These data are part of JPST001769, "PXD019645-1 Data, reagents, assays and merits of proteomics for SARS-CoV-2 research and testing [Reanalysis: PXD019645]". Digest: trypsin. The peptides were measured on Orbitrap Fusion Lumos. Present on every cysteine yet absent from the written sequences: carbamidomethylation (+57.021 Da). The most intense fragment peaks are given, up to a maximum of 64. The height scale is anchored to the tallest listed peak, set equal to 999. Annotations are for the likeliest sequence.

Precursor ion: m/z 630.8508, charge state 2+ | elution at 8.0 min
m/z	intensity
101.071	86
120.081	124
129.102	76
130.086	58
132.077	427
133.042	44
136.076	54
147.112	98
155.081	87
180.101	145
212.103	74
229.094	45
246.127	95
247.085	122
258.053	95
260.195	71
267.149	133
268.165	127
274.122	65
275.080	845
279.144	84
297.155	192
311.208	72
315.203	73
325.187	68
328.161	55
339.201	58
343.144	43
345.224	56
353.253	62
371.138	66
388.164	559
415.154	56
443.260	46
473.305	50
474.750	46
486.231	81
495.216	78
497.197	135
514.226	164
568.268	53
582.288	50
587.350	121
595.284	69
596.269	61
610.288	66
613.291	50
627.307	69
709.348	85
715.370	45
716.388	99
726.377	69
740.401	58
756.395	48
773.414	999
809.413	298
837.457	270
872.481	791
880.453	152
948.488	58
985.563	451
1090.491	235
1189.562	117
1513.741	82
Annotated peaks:
y1-H2O 129.10
y1-NH3 130.09
y1 147.11
b2 155.08
b3 268.17
y3 315.20
y5 443.26
y9 809.41
y10 880.45
Putative IDs:
1. GPLIAPGPDGAPAK (good)
Precursor mass error: -0.3 ppm; Matched intensity: 11%; Precursor neutral mass: 1259.687 Da; Residues whose order the peaks leave open: G1-P2, P6-D9, G10-A11, P12-A13